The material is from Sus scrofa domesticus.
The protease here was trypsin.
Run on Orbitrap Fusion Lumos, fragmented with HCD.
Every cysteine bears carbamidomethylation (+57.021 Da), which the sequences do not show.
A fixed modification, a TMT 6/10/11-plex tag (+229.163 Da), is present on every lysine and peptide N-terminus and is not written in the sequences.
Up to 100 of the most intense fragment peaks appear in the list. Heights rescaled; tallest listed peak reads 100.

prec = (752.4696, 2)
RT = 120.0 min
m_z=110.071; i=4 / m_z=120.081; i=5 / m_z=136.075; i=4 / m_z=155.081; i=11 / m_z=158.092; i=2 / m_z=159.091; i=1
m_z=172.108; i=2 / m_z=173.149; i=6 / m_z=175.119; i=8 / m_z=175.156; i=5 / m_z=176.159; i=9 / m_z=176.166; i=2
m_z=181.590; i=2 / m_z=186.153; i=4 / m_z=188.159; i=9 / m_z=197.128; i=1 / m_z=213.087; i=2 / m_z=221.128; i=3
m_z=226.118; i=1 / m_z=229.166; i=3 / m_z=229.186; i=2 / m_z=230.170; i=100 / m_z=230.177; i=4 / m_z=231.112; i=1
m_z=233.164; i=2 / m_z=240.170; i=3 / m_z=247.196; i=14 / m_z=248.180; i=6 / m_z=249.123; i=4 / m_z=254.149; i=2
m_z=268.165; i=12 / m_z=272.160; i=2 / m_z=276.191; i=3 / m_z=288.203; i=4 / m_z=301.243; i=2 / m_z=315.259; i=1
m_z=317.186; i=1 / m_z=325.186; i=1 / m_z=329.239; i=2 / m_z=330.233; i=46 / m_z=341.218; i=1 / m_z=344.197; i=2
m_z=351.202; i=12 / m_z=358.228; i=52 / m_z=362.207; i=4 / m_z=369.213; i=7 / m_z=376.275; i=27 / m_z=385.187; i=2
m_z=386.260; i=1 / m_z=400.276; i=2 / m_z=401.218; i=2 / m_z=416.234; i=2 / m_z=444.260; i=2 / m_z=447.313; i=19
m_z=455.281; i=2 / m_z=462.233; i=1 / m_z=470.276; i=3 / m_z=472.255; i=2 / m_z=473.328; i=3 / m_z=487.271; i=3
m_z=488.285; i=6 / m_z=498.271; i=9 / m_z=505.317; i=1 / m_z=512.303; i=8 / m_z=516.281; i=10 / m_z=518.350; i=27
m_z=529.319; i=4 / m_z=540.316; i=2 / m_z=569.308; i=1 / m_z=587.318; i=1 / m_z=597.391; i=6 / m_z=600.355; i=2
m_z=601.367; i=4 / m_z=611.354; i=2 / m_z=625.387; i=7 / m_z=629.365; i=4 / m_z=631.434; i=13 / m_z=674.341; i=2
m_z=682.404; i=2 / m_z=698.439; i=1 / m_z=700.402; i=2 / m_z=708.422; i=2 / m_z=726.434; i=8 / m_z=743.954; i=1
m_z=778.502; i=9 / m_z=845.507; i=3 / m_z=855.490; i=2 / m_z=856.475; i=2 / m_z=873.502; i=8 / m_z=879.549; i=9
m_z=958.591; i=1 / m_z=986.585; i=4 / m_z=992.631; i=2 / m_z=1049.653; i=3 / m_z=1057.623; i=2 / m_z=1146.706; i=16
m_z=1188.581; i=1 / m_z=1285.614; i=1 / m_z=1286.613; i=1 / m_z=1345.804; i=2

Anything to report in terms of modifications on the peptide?
No, none to report.

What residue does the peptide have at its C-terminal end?
Lysine, symbol K.

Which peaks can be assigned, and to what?
- 120.08: F immonium
- 155.08: internal PG
- 221.13: internal TF-CO
- 230.17: whole tag
- 231.11: internal TF-H2O
- 249.12: internal TF
- 254.15: internal GLT-H2O
- 268.17: internal PGL
- 272.16: internal GLT
- 330.23: a1
- 344.20: internal LTF-H2O
- 358.23: b1
- 362.21: internal LTF
- 369.21: internal PGLT
- 376.28: y1
- 447.31: y2
- 455.28: b2
- 512.30: b3
- 516.28: internal PGLTF
- 518.35: y3
- 597.39: a4
- 625.39: b4
- 629.37: internal PGLTFI
- 631.43: y4
- 698.44: a5
- 708.42: b5-H2O
- 726.43: b5
- 743.95: precursor-NH3++
- 778.50: y5
- 845.51: a6
- 855.49: b6-H2O
- 856.48: b6-NH3
- 873.50: b6
- 879.55: y6
- 958.59: a7
- 986.59: b7
- 992.63: y7
- 1049.65: y8
- 1057.62: b8
- 1146.71: y9

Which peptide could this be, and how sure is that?
1. QPGLTFIAAK - 99%

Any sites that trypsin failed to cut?
None were missed.

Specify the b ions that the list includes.
b1, b2, b3, b4, b5, b6, b7 and b8.

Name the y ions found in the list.
y1, y2, y3, y4, y5, y6, y7, y8 and y9.